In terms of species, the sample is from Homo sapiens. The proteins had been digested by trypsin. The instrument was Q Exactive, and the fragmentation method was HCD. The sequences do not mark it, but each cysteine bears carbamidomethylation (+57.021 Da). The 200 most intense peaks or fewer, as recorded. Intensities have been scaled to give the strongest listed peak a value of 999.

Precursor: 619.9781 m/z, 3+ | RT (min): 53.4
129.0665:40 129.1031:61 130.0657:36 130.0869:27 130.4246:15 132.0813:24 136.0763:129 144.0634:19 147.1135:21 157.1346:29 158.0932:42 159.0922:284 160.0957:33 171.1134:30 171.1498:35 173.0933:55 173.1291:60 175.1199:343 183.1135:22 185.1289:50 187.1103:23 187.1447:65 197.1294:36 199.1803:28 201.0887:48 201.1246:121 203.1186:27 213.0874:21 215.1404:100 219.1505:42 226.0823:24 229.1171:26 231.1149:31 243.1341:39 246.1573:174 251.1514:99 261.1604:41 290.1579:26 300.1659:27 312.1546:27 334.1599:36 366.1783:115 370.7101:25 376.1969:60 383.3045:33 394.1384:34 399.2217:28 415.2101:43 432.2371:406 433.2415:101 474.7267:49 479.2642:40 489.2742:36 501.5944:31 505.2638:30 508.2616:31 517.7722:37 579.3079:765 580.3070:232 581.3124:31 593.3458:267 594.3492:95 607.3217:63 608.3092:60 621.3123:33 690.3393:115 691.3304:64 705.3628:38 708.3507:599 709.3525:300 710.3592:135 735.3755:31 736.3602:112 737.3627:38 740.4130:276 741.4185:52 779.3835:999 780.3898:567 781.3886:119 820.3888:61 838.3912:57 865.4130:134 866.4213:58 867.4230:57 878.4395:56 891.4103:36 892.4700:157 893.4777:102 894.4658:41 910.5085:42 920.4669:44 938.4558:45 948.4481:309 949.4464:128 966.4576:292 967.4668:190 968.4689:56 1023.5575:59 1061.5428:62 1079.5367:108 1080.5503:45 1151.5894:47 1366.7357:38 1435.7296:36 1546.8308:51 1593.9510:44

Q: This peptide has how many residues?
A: Residues: 16.

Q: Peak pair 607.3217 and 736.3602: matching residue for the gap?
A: A gap of 129.0385 fits glutamate (E), residue mass 129.0426.

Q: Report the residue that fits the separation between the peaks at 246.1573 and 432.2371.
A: Gap of 186.0798 observed, consistent with residue mass 186.0793 for tryptophan (W).

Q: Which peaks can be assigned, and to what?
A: [(129.07, "b2"), (157.13, "LA-CO internal"), (158.09, "y1-NH3"), (159.09, "imm(W)"), (160.10, "imm(W) iso1"), (173.09, "AE-CO internal"), (175.12, "y1"), (185.13, "LA internal"), (187.14, "TL-CO internal"), (197.13, "TL-H2O internal"), (201.09, "AE internal"), (201.12, "N(+0.98)L-CO internal"), (215.14, "TL internal"), (226.08, "b3-H2O"), (229.12, "N(+0.98)L internal"), (243.13, "LE internal"), (246.16, "y2"), (251.15, "LH internal"), (290.16, "y4++"), (366.18, "N(+0.98)LH internal"), (415.21, "y3-NH3"), (432.24, "y3"), (433.24, "y3 iso1"), (474.73, "b9-H2O++"), (479.26, "N(+0.98)LHL internal"), (579.31, "y4"), (580.31, "y4 iso1"), (581.31, "y4 iso2"), (607.32, "b6"), (690.34, "y5-H2O"), (691.33, "y5-NH3"), (708.35, "y5"), (709.35, "y5 iso1"), (710.36, "y5 iso2"), (736.36, "b7"), (737.36, "b7 iso1"), (779.38, "y6"), (780.39, "y6 iso1"), (781.39, "y6 iso2"), (865.41, "b8"), (866.42, "b8 iso1"), (867.42, "b8 iso2"), (892.47, "y7"), (893.48, "y7 iso1"), (938.46, "a9"), (948.45, "b9-H2O"), (949.45, "b9-H2O iso1"), (966.46, "b9"), (967.47, "b9 iso1"), (968.47, "b9 iso2"), (1061.54, "b10-H2O"), (1079.54, "b10")]

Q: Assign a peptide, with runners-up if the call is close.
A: GAN(+0.98)LHLEETLAEFWAR [95%]

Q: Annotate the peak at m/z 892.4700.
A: The ion y7 accounts for m/z 892.4700: the last 7 residues (LAEFWAR), charge 1+.